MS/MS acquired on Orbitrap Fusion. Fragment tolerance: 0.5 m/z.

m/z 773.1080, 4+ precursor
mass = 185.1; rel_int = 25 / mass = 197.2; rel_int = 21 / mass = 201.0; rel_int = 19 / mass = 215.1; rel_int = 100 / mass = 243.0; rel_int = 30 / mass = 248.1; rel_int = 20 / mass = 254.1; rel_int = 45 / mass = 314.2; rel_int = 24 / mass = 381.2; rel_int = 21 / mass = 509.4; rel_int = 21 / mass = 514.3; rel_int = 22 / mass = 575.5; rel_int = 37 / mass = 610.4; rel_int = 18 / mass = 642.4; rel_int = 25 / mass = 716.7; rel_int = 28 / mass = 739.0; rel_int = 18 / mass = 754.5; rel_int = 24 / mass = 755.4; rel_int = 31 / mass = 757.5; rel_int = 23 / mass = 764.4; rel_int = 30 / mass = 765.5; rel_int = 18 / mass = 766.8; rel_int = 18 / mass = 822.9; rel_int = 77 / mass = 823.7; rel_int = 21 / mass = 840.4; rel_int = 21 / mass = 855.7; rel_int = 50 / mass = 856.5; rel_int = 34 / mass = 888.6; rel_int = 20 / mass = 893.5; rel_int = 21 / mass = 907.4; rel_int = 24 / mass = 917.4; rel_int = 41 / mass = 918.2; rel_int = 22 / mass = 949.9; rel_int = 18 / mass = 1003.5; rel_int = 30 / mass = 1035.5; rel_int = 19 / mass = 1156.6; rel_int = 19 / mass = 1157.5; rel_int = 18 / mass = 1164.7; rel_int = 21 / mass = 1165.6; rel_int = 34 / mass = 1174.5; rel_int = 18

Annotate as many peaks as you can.
254.1 (y2 +VK(+8.01)), 514.3 (y4 +ME), 907.4 (y7 +K(+8.01)QE), 1035.5 (y8 +Q), 840.4 (y13 2+), 888.6 (y21 3+), 949.9 (y23 3+ +AI), 243.0 (b2 +EI), 314.2 (b3 +A), 822.9 (y20-H3PO4 3+), 215.1 (a2), 855.7 (y20 3+ or y21-H3PO4 3+), 917.4 (a8 or y23-H3PO4 3+)

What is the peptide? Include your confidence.
  EIAIVHS(+79.97)DAEK(+8.01)EQEEEEQK(+8.01)QEMEVK(+8.01) - 99%

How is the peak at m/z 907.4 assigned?
The peak at m/z 907.4 is assigned to y7, which represents the last 7 residues (KQEMEVK), charge 1+.